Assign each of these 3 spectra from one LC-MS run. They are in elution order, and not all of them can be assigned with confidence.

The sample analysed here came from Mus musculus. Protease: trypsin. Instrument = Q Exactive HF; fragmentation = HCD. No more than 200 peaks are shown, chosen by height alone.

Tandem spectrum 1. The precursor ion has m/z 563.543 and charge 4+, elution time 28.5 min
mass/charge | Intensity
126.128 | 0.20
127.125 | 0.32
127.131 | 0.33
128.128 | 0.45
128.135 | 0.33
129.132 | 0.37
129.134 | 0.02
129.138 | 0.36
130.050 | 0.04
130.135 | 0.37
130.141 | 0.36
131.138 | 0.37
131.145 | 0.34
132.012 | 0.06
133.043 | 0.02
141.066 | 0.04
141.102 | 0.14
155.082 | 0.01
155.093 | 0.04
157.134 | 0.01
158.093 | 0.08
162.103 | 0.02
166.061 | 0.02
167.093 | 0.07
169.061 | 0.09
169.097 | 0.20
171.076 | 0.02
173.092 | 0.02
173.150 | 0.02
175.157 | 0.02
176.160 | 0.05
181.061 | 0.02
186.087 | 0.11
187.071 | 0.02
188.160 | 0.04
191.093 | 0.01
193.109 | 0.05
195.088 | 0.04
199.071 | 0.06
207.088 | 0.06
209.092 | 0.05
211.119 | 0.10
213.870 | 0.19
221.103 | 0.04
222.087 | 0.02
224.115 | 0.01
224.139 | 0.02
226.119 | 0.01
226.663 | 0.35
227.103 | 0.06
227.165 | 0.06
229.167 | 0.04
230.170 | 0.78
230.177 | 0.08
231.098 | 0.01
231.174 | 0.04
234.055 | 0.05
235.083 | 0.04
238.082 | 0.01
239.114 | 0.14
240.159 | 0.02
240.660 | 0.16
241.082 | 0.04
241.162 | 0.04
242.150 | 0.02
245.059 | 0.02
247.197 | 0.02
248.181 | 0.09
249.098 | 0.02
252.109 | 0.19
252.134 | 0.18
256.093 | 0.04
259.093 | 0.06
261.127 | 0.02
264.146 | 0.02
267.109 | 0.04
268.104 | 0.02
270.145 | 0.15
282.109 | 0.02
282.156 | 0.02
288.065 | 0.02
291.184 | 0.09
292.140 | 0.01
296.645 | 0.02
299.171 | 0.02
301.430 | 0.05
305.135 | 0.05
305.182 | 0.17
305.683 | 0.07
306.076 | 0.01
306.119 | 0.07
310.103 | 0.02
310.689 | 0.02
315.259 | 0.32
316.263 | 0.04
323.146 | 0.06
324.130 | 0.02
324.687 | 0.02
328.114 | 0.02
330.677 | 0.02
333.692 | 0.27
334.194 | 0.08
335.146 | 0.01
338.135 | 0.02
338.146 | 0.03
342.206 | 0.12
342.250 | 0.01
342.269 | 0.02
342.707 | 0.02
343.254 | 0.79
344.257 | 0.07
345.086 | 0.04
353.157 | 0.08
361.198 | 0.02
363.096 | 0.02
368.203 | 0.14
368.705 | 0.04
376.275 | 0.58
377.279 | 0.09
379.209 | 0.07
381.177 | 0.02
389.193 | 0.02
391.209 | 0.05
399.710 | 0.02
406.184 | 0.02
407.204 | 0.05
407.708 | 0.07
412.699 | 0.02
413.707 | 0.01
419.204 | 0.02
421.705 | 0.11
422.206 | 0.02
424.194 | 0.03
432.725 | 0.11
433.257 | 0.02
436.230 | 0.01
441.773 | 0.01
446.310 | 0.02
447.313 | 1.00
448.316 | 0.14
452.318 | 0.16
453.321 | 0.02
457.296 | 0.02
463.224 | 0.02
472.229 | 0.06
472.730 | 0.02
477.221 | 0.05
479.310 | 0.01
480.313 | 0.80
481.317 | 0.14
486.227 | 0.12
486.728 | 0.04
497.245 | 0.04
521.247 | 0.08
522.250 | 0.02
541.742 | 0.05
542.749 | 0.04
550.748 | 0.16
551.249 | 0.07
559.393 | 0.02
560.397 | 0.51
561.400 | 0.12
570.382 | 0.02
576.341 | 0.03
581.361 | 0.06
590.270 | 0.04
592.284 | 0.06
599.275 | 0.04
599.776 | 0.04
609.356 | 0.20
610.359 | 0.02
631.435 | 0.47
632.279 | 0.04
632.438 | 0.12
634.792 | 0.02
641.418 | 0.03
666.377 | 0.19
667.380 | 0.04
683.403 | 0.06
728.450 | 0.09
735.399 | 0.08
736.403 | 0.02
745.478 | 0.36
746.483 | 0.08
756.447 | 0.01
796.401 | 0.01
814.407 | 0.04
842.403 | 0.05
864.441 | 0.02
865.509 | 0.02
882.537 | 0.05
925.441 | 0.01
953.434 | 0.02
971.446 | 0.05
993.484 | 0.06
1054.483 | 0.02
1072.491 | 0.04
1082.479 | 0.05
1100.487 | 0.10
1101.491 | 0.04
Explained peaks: none made
Suggested sequence: unknown

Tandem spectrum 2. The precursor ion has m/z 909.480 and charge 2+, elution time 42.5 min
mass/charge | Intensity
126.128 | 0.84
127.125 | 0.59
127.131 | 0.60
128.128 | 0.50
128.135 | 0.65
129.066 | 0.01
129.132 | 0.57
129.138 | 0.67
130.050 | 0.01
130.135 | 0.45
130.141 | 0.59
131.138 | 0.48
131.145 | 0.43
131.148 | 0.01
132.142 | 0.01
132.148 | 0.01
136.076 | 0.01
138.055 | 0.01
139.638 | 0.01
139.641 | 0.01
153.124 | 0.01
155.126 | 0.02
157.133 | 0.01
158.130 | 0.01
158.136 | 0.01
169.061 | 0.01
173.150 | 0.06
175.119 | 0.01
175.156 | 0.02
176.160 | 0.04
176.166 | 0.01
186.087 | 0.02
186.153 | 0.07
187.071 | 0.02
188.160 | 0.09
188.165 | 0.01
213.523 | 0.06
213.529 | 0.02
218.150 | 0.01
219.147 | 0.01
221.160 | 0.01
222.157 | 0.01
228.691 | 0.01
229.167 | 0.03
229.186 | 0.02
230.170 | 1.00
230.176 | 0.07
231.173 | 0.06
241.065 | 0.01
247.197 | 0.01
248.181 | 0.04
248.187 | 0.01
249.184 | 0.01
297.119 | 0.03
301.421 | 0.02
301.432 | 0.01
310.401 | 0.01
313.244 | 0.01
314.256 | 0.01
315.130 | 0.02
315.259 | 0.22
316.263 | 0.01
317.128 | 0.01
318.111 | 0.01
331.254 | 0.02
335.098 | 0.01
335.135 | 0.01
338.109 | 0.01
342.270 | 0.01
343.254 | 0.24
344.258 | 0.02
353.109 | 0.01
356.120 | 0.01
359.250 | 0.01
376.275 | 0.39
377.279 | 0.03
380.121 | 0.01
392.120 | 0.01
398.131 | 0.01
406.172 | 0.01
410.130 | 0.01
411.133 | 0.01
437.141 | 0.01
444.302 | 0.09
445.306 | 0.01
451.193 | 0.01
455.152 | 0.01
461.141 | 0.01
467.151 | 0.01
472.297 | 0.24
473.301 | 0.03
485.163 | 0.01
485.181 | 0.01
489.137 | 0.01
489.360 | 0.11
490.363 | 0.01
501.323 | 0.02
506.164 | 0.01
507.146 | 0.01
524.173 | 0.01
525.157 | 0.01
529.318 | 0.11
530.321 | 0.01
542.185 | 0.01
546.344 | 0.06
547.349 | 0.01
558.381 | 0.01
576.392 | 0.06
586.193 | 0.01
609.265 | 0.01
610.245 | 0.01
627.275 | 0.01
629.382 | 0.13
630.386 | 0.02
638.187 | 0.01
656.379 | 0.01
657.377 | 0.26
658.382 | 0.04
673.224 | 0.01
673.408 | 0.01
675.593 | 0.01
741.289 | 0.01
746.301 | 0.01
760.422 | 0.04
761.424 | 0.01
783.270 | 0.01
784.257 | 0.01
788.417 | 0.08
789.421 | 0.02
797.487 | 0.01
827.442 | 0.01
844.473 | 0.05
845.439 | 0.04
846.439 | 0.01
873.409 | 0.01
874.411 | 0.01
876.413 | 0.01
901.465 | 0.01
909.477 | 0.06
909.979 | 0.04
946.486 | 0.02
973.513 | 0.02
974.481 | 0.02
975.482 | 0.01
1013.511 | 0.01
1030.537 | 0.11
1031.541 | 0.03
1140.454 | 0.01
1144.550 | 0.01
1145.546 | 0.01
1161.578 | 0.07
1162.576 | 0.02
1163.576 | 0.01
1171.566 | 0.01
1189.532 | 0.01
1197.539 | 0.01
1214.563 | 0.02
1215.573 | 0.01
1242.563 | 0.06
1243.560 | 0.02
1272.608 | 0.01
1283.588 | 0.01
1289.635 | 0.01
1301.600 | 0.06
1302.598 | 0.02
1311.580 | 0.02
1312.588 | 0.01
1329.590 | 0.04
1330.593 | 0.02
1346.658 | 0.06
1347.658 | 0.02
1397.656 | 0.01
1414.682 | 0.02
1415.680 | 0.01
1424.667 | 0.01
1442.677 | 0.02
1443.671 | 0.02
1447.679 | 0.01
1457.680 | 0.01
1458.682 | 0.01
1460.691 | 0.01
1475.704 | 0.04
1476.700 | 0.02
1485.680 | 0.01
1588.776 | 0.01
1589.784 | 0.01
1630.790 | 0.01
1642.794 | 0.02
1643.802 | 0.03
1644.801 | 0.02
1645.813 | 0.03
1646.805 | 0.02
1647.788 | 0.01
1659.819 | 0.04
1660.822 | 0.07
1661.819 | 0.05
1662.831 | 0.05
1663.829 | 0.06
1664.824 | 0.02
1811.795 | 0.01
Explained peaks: 230.170 [cleaved tag], 126.128 [reporter ion], 129.138 [reporter ion], 128.135 [reporter ion], 127.131 [reporter ion], 127.125 [reporter ion], 130.141 [reporter ion], 129.132 [reporter ion], 128.128 [reporter ion], 131.138 [reporter ion], 130.135 [reporter ion], 131.145 [reporter ion], 376.275 [y(1)], 657.377 [b(4)], 472.297 [b(2)], 343.254 [b(1)], 315.259 [a(1)], 629.382 [a(4)], 1030.537 [y(8)], 489.360 [y(2)], 529.318 [b(3)], 444.302 [a(2)], 788.417 [b(5)], 1161.578 [y(9)], 576.392 [y(3)], 1301.600 [a(11)], 231.173 [cleaved tag isotope], 909.477 [parent^2], 1242.563 [b(10)], 1346.658 [y(11)], 844.473 [y(6)], 1329.590 [b(11)], 658.382 [b(4) isotope], 760.422 [a(5)], 845.439 [b(6)], 909.979 [parent^2 isotope], 1475.704 [y(12)], 377.279 [y(1) isotope], 1031.541 [y(8) isotope], 297.119 [int(EGQ-H2O)], 473.301 [b(2) isotope], 1243.560 [b(10) isotope], 187.071 [int(EG)], 344.258 [b(1) isotope], 1442.677 [b(12)], 1302.598 [a(11) isotope], 789.421 [b(5) isotope], 1311.580 [b(11)-H2O], 1330.593 [b(11) isotope], 315.130 [int(EGQ)], 974.481 [b(7)], 1414.682 [a(12)], 1347.658 [y(11) isotope], 186.087 [int(GQ)], 1162.576 [y(9) isotope], 1443.671 [b(12) isotope], 630.386 [a(4) isotope], 501.323 [a(3)], 973.513 [y(7)], 946.486 [a(7)], 1214.563 [a(10)], 1476.700 [y(12) isotope], 1458.682 [y(12)-NH3], 169.061 [int(EG-H2O)], 1013.511 [y(8)-NH3], 1312.588 [b(11)-H2O isotope], 1457.680 [y(12)-H2O], 356.120 [int(D[Dehydrated]GNS)], 1215.573 [a(10) isotope], 316.263 [a(1) isotope], 530.321 [b(3) isotope], 490.363 [y(2) isotope], 1272.608 [y(10)-NH3], 846.439 [b(6) isotope], 975.482 [b(7) isotope], 445.306 [a(2) isotope], 398.131 [int(ED[Dehydrated]GN)], 761.424 [a(5) isotope], 1424.667 [b(12)-H2O], 132.142 [reporter ion isotope], 558.381 [y(3)-H2O], 132.148 [reporter ion isotope], 318.111 [int(MGE)], 317.128 [int(GQM)], 1289.635 [y(10)], 1144.550 [y(9)-NH3], 131.148 [reporter ion], 1415.680 [a(12) isotope], 673.408 [y(4)-NH3], 1163.576 [y(9) 2nd isotope], 359.250 [y(1)-NH3]
Suggested sequence: [TMT6plex]-LEGQMGED[Dehydrated]GNSIK[TMT6plex] (0.85)
PTMs: a TMT 6/10/11-plex tag on the N-terminus, dehydration on D8 and a TMT 6/10/11-plex tag on K13
Monoisotopic mass: 1816.9395 Da
Share of listed intensity explained: 88%
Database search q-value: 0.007
Residues the ladder does not order: D8-N10

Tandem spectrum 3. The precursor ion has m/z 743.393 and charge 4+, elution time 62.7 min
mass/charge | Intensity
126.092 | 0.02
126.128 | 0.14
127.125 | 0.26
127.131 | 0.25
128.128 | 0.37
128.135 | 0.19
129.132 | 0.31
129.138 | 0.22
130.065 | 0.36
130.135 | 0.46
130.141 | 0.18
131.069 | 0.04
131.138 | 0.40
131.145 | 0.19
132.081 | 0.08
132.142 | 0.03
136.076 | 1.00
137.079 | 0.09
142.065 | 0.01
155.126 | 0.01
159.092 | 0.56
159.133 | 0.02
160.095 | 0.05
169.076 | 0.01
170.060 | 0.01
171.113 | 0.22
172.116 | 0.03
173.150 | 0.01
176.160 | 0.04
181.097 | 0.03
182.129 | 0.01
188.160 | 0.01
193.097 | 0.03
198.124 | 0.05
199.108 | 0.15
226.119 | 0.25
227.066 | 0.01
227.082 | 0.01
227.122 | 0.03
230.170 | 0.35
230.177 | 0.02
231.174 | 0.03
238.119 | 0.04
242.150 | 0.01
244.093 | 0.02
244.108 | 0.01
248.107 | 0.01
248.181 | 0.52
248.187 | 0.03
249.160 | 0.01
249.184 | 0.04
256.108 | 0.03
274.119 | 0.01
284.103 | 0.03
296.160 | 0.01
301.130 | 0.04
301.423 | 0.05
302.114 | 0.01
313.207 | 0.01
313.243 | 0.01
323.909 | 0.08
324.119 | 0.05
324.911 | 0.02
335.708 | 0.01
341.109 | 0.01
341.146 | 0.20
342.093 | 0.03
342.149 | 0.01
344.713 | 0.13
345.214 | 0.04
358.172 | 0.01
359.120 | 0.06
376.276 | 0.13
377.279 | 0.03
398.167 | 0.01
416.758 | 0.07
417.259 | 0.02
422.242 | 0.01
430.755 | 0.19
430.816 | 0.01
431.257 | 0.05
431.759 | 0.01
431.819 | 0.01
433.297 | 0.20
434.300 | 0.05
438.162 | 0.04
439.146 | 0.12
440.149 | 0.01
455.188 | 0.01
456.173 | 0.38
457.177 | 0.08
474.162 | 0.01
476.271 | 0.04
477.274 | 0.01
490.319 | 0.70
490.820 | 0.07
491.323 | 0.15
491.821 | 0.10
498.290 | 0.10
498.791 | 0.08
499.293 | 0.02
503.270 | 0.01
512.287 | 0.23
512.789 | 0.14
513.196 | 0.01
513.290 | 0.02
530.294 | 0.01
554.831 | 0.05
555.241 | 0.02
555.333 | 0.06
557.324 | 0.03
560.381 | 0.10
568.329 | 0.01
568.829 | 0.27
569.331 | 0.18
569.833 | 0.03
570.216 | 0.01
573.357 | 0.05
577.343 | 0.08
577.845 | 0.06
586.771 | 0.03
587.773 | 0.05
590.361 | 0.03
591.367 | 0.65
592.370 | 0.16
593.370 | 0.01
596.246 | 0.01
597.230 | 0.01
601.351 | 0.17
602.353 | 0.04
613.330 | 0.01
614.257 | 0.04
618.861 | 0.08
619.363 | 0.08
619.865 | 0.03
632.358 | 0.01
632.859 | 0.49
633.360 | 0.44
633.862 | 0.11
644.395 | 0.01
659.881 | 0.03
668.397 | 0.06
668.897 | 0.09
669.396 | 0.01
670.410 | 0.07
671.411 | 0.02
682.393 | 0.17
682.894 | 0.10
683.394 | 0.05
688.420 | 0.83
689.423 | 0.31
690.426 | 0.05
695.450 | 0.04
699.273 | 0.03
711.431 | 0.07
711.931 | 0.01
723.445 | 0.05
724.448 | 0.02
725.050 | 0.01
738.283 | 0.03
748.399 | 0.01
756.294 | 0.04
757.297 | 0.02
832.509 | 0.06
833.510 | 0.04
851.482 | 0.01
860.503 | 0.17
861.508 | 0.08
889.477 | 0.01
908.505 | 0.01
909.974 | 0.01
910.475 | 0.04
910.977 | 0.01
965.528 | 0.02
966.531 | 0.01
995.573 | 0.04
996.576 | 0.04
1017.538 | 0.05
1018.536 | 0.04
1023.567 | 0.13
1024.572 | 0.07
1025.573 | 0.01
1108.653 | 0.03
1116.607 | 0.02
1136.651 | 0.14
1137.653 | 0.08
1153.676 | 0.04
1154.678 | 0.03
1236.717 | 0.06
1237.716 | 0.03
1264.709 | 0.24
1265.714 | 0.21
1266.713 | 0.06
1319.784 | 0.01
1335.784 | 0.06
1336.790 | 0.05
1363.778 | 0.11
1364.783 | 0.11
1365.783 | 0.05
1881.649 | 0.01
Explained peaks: 136.076 [Y immonium], 688.420 [y(5)], 490.319 [y(3)], 591.367 [y(4)], 159.092 [W immonium], 130.135 [reporter ion], 131.138 [reporter ion], 456.173 [int(PQDD)], 128.128 [reporter ion], 230.170 [cleaved tag], 129.132 [reporter ion], 689.423 [y(5) isotope], 127.125 [reporter ion], 127.131 [reporter ion], 129.138 [reporter ion], 341.146 [int(PQD)], 433.297 [y(2)], 128.135 [reporter ion], 131.145 [reporter ion], 130.141 [reporter ion], 592.370 [y(4) isotope], 491.323 [y(3) isotope], 126.128 [reporter ion], 344.713 [y(5)^2], 376.276 [y(1)], 137.079 [Y immonium isotope], 457.177 [int(PQDD) isotope], 670.410 [y(5)-H2O], 359.120 [int(QDD)], 690.426 [y(5) 2nd isotope], 573.357 [y(4)-H2O], 160.095 [W immonium isotope], 434.300 [y(2) isotope], 345.214 [y(5)^2 isotope], 301.130 [int(WGG)], 231.174 [cleaved tag isotope], 699.273 [int(PQDDWG)], 132.142 [reporter ion isotope], 377.279 [y(1) isotope], 671.411 [y(5)-H2O isotope], 965.528 [y(8)], 1116.607 [b(7)-H2O], 342.149 [int(PQD) isotope], 908.505 [y(7)], 851.482 [y(6)], 593.370 [y(4) 2nd isotope], 474.162 [int(DDWG)], 966.531 [y(8) isotope], 335.708 [y(5)-H2O^2]
Suggested sequence: [TMT6plex]-ARTYHYLQVPQDDWGGYPTGGK[TMT6plex] via the M+3 peak (0.85)
PTMs: a TMT 6/10/11-plex tag on the N-terminus and a TMT 6/10/11-plex tag on K22
Monoisotopic mass: 2966.5081 Da
Share of listed intensity explained: 50%
Protein match: Disks large-associated protein 3 (Dlgap3, Q6PFD5)
Organism: Mus musculus
Residues the ladder does not order: A1-W14